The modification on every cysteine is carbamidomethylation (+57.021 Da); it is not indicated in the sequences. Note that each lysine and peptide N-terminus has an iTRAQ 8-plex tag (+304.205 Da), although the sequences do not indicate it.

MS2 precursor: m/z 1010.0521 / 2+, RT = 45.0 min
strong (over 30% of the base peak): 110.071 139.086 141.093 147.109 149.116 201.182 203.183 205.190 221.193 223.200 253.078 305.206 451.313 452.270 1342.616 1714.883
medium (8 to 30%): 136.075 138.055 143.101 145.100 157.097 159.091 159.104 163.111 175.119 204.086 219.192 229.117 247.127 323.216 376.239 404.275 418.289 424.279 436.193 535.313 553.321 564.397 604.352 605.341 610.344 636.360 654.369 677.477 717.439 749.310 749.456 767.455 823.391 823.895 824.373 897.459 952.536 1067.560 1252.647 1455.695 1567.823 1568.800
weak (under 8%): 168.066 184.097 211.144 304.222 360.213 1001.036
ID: FTTIGQDCDILK
Assignment confidence: 99%
Mods: only the fixed ones; Elemental formula: C75[13C]14H147N21[15N]2O27S; Mass error: -3.5 ppm; Matched intensity: 31%; Bonds covered: 9 of 11; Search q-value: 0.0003; Organism: Penaeus vannamei; Precursor neutral mass: 2018.090 Da
Annotation: 424.279 a1, 451.313 y1, 452.270 b1, 535.313 b2-H2O, 553.321 b2, 564.397 y2, 636.360 b3-H2O, 654.369 b3, 677.477 y3, 749.456 b4-H2O, 767.455 b4, 952.536 b6, 1001.036 parent-H2O^2+, 1067.560 b7, 1252.647 y8, 1342.616 b9, 1455.695 b10, 1567.823 y11, 1568.800 b11

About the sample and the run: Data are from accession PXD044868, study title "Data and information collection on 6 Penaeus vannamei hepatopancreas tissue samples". Source species: Penaeus vannamei. The sample: material: hepatopancreas; treatment: white spot syndrome virus infection; time: 12 h post infection. Digestion of the proteins employed trypsin. Note that the instrument was Q Exactive HF.